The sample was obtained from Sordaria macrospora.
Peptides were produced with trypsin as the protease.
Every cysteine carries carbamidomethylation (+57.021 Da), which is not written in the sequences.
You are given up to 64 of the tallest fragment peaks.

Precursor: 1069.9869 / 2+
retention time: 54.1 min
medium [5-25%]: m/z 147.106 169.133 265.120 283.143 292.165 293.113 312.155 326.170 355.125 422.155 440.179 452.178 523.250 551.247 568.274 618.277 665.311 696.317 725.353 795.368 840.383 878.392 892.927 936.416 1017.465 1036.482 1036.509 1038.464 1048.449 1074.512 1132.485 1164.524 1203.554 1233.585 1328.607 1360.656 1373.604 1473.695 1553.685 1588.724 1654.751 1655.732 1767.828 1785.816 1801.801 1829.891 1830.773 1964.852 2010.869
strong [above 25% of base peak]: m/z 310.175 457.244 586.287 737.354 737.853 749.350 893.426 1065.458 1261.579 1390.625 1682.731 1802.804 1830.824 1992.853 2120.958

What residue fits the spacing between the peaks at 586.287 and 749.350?
Gap of 163.063 observed, consistent with residue mass 163.063 for tyrosine (Y).

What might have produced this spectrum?
[Gln->pyro-Glu]-QNEPVDNREPVEYEFYK
Probability correct: 0.99

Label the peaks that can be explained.
265.120 internal EY-CO, 292.165 y2-H2O, 293.113 internal EY, 310.175 y2, 312.155 internal PVD, 326.170 internal EPV, 355.125 b3, 422.155 internal EYE, 440.179 internal YEF, 452.178 b4, 457.244 y3, 523.250 a5, 551.247 b5, 568.274 y4-H2O, 586.287 y4, 618.277 internal PVEYE, 737.354 y11 2+, 749.350 y5, 878.392 y6, 892.927 y14 2+, 936.416 b8, 1065.458 b9, 1074.512 y8, 1203.554 y9, 1233.585 a11, 1261.579 b11, 1373.604 b12-NH3, 1390.625 b12, 1473.695 y11, 1553.685 b13, 1588.724 y12, 1682.731 b14, 1767.828 y14-NH3, 1964.852 a16, 1992.853 b16

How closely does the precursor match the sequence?
That is an error of 0.0 ppm, since the calculated m/z is 1069.9869.

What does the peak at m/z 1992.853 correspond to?
At m/z 1992.853 the ion is b16, which denotes the first 16 residues (QNEPVDNREPVEYEFY), charge 1+.

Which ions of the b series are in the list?
b3, b4, b5, b8, b9, b11, b12, b13, b14 and b16.